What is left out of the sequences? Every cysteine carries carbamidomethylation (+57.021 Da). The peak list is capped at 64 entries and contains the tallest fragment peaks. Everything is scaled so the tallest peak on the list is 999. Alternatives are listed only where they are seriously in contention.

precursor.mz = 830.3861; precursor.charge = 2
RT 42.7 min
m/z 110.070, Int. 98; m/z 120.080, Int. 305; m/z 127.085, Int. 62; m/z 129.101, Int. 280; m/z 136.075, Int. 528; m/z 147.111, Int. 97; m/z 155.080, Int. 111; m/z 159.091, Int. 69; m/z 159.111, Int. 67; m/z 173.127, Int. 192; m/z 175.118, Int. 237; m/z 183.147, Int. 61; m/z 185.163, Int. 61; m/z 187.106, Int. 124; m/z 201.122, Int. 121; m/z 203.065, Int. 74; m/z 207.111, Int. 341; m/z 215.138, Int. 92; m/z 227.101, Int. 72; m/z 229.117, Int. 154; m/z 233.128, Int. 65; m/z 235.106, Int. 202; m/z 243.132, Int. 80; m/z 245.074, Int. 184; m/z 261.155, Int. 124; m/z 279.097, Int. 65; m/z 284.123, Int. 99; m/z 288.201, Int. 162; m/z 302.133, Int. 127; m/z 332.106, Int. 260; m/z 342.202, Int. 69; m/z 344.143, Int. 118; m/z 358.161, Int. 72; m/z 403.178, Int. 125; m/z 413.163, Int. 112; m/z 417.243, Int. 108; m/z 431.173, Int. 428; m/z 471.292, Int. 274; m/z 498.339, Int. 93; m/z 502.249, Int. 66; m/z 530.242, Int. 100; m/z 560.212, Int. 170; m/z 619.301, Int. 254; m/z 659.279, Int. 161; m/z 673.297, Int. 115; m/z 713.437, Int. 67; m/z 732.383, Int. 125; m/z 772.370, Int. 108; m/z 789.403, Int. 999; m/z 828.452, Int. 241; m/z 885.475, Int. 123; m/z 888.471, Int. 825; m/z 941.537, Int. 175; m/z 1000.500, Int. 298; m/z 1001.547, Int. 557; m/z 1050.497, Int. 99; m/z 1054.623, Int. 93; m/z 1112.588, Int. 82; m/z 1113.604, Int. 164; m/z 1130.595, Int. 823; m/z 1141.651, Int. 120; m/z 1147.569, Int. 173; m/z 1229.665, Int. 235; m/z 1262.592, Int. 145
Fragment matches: 175.12 is y1, 288.20 is y2, 498.34 is y4, 828.45 is y7, 885.48 is y8, 1000.50 is y9, 1147.57 is y10, 1262.59 is y11, 235.11 is b2, 207.11 is a2, 120.08 is imm F, 136.08 is imm Y
Rank 1: SFYDFDGDNTPIIR
Match probability: 99%
Elemental formula: C75H106N18O25 | Calculated monoisotopic mass: 1658.7577 Da | Mass error: -0.0 ppm | Explained intensity: 23% | Bonds covered: 9 of 13 | Measured neutral mass: 1658.758 Da | Termini: one end was not made by the enzyme

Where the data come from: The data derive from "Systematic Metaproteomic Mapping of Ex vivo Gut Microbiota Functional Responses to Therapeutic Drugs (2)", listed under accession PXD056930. The peptides result from digestion with trypsin. Note that the data were acquired on Orbitrap Exploris 480 with HCD fragmentation.